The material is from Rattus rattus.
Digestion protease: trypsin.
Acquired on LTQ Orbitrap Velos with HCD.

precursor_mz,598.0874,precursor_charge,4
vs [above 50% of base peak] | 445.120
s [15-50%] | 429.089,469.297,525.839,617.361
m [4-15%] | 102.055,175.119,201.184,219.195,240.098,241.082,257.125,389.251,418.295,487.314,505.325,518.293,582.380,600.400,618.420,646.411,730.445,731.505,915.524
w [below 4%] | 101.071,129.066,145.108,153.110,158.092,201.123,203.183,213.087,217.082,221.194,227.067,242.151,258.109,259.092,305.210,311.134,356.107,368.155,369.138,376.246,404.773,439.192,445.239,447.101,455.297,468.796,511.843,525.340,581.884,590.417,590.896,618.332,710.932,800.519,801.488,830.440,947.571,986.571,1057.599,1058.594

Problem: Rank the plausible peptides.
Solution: [+304.2054]-LSLLSEEQQAANALVETIR - 99%

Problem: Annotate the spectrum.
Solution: 175.119 -> y(1) | 389.251 -> y(3) | 518.293 -> y(4) | 617.361 -> y(5) | 730.445 -> y(6) | 801.488 -> y(7) | 915.524 -> y(8) | 986.571 -> y(9) | 1057.599 -> y(10) | 418.295 -> b(1) | 505.325 -> b(2) | 947.571 -> b(6) | 158.092 -> y(1)-NH3 | 487.314 -> b(2)-H2O | 600.400 -> b(3)-H2O | 800.519 -> b(5)-H2O | 1058.594 -> b(7)-H2O | 590.417 -> a(3) | 257.125 -> AAN internal | 101.071 -> imm Q | 102.055 -> imm E | 305.210 -> whole tag

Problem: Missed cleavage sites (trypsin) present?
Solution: Zero missed sites.

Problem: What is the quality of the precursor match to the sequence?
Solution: Since the calculated m/z is 598.0865, the error works out to +1.6 ppm.

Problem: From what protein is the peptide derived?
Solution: RCG23015, isoform CRA_a (rCG_23015, A6KRC4, Rattus norvegicus), residues 872 to 890.